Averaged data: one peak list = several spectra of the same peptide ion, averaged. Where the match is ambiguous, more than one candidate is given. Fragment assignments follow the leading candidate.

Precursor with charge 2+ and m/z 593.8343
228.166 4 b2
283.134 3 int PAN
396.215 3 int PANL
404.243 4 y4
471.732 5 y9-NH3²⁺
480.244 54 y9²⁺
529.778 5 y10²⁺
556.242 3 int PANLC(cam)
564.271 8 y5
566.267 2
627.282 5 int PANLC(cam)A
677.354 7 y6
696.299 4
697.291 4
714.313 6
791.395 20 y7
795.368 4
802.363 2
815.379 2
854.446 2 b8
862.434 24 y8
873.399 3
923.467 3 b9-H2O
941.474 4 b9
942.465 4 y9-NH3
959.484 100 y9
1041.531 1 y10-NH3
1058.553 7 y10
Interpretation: KVPANLC(cam)ASVK (99%)
Modified residues: carbamidomethylation on C7
Elemental formula: C51H91N15O15S
Calculated monoisotopic mass: 1185.6540 Da
Order not shown by the fragments: V10-K11

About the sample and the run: This one is from Zea mays. Fragmentation was carried out by CID.